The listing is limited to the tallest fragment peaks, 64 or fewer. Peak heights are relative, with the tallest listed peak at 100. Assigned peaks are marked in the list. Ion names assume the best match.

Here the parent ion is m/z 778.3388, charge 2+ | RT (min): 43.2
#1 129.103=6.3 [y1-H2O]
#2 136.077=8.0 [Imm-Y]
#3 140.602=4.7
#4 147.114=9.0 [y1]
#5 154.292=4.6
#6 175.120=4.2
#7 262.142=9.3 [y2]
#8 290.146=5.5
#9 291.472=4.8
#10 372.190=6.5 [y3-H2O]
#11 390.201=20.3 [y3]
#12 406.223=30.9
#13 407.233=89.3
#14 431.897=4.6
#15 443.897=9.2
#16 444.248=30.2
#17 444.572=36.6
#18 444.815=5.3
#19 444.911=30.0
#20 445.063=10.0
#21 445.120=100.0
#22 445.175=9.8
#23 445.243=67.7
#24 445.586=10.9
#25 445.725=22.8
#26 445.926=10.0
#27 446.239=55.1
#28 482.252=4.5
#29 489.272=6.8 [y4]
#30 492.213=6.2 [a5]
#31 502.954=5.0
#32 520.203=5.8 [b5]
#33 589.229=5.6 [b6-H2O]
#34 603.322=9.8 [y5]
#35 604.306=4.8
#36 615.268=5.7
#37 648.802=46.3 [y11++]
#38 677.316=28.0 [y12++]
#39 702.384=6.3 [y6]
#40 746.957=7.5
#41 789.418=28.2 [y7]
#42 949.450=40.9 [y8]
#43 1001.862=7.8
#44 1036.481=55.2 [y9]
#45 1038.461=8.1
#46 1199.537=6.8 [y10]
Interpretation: DSGPYSC[+57.0215]SVNVQDK (0.99)
Modified residues: carbamidomethylation on C7 | Formula: C63H98N18O26S | Monoisotopic mass: 1554.6620 Da | Precursor error: +0.6 ppm | Protein: Endothelial cell-selective adhesion molecule (ESAM, Q96AP7) | Protein positions: 120-133 | Order not shown by the fragments: D1-S2

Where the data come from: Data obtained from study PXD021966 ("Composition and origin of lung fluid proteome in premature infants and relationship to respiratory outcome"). The biological material was derived from Homo sapiens. Experimental condition: material: tracheal aspirate; clinical group: intubated premature infant with lung injury. The protein sample was treated with trypsin for digestion. Acquired on Q Exactive with HCD.